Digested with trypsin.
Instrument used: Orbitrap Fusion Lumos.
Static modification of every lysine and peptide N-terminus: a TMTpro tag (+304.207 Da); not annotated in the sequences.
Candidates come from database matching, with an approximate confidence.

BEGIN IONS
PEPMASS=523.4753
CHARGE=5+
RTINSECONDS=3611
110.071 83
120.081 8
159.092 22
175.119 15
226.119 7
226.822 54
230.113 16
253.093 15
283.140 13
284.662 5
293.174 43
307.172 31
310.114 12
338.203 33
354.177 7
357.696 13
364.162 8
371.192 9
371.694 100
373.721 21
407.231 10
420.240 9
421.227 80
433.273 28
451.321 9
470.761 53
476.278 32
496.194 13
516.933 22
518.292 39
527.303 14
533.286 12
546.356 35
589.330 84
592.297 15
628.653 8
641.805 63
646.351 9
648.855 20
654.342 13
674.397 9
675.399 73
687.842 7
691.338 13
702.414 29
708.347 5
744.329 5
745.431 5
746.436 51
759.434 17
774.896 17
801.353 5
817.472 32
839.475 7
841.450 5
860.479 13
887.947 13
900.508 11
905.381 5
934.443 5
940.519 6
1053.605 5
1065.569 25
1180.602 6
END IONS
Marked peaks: y1 (175.119) | y4 (518.292) | y5 (589.330) | y6 (702.414) | y7 (839.475) | y7 2+ (420.240) | y9 (1065.569) | y9 2+ (533.286) | y10 (1180.602) | y12 2+ (687.842) | b2 (476.278) | b3 2+ (307.172) | b4 2+ (371.694) | b5 (841.450) | b5 2+ (421.227) | b6 (940.519) | b6 2+ (470.761) | b7 (1053.605) | b7 2+ (527.303) | b9 2+ (648.855) | b11 2+ (774.896) | b11 3+ (516.933) | b13 2+ (887.947) | b13 3+ (592.297) | internal HD (253.093) | internal GHD (310.114) | internal PEH (364.162) | internal WGHD (496.194) | H immonium (110.071) | W immonium (159.092)
Rank 1: NGHEVVLWGHDPEHIATLER
Confidence: firm, 99%
Lower-ranked matches: nothing close
Modified residues: only the fixed ones; Chemical formula: C110[13C]7H178N32[15N]2O34; Calculated mass: 2612.3420 Da; Precursor error: -0.7 ppm; Matched intensity: 55%; Bonds covered: 15 of 19; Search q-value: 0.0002; Measured neutral mass: 2612.340 Da; Residues the ladder does not order: N1-G2, P12-E13, T17-E19